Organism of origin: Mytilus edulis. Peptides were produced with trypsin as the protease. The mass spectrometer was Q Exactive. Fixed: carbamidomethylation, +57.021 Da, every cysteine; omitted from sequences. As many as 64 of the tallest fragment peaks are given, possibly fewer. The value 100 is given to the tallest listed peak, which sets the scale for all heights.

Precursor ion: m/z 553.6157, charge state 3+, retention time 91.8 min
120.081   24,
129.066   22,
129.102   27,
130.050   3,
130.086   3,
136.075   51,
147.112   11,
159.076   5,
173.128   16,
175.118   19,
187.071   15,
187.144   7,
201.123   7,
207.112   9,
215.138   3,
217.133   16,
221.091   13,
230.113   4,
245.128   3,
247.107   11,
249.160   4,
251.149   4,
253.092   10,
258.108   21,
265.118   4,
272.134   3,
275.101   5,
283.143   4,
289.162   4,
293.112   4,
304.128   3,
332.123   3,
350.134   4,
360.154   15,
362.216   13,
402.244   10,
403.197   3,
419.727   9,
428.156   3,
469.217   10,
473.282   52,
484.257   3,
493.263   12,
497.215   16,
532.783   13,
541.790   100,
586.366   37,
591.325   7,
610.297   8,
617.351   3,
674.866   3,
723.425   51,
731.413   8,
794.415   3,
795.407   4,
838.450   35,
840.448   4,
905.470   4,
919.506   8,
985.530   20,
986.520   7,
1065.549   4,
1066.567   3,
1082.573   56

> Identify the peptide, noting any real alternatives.
AGEYGVPFDHIALNR (secure, 99%)

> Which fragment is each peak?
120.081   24 Imm-F,
129.066   22 b2,
129.102   27 ?,
130.050   3 ?,
130.086   3 ?,
136.075   51 Imm-Y,
147.112   11 ?,
159.076   5 internal GE-CO,
173.128   16 ?,
175.118   19 y1,
187.071   15 internal GE,
187.144   7 ?,
201.123   7 ?,
207.112   9 ?,
215.138   3 ?,
217.133   16 internal PF-CO,
221.091   13 internal YG,
230.113   4 a3,
245.128   3 internal PF,
247.107   11 ?,
249.160   4 ?,
251.149   4 internal HI,
253.092   10 internal DH,
258.108   21 b3,
265.118   4 internal EY-CO,
272.134   3 y2-NH3,
275.101   5 internal EY-H2O,
283.143   4 ?,
289.162   4 y2,
293.112   4 internal EY,
304.128   3 ?,
332.123   3 internal GEY-H2O,
350.134   4 internal GEY,
360.154   15 internal PFD,
362.216   13 y6^2,
402.244   10 y3,
403.197   3 ?,
419.727   9 y7^2,
428.156   3 ?,
469.217   10 ?,
473.282   52 y4,
484.257   3 y8-H2O^2,
493.263   12 y8^2,
497.215   16 internal PFDH,
532.783   13 y9-H2O^2,
541.790   100 y9^2,
586.366   37 y5,
591.325   7 y10^2,
610.297   8 internal PFDHI,
617.351   3 ?,
674.866   3 ?,
723.425   51 y6,
731.413   8 ?,
794.415   3 ?,
795.407   4 ?,
838.450   35 y7,
840.448   4 ?,
905.470   4 ?,
919.506   8 ?,
985.530   20 ?,
986.520   7 ?,
1065.549   4 y9-NH3,
1066.567   3 ?,
1082.573   56 y9

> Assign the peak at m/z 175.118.
The peak at m/z 175.118 belongs to y1, i.e. the last residue (R), charge 1+.

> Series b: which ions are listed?
b2 and b3.

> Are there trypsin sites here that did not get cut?
Missed cleavages: none.